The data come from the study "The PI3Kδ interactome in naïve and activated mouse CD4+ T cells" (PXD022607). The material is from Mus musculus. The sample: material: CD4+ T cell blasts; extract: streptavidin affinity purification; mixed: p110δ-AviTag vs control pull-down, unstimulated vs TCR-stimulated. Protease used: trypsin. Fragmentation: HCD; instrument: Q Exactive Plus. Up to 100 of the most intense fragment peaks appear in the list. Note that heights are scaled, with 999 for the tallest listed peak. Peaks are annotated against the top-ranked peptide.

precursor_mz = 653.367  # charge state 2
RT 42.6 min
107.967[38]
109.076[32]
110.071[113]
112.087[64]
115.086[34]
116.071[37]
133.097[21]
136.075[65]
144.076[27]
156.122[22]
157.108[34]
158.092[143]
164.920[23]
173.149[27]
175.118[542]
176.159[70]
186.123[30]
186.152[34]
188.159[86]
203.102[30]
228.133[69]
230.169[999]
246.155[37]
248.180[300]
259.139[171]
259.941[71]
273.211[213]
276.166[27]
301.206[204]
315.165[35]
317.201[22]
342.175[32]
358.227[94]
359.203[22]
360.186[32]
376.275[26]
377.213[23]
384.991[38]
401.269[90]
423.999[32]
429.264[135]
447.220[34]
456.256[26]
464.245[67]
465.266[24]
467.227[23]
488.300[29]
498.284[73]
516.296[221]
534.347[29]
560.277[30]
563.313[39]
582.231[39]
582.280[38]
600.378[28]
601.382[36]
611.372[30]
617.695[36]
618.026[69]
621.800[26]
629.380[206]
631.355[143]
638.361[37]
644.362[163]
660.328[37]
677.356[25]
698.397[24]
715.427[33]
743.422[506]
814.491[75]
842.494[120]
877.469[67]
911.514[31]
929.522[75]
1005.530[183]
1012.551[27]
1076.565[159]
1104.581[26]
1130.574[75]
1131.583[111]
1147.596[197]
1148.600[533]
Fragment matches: [(175.118, "y1"), (276.166, "y2"), (377.213, "y3"), (464.245, "y4"), (563.313, "y5"), (677.356, "y6"), (877.469, "y8"), (1005.530, "y10"), (301.206, "b1"), (358.227, "b2"), (429.264, "b3"), (516.296, "b4"), (629.380, "b5"), (743.422, "b6"), (842.494, "b7"), (929.522, "b8"), (157.108, "y1-H2O"), (158.092, "y1-NH3"), (259.139, "y2-NH3"), (359.203, "y3-H2O"), (360.186, "y3-NH3"), (447.220, "y4-NH3"), (660.328, "y6-NH3"), (498.284, "b4-H2O"), (611.372, "b5-H2O"), (911.514, "b8-H2O"), (1012.551, "b9-H2O"), (273.211, "a1"), (401.269, "a3"), (488.300, "a4"), (601.382, "a5"), (715.427, "a6"), (814.491, "a7"), (644.362, "p-H2O 2+"), (203.102, "internal TT"), (228.133, "internal LN"), (315.165, "internal SLN"), (112.087, "imm R-NH3"), (230.169, "whole tag")]
Candidates, best first:
1) (tmt)-AGASLNVSTTR: 99%
Modified residues: a TMT 6/10/11-plex tag on the N-terminus | Theoretical neutral mass: 1304.7251 Da | Bond coverage: 10 of 10 | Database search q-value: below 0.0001 | Source protein: Ankyrin repeat domain-containing protein 10 (Ankrd10, Q99LW0) | Protein's organism: Mus musculus | Order taken from the database: none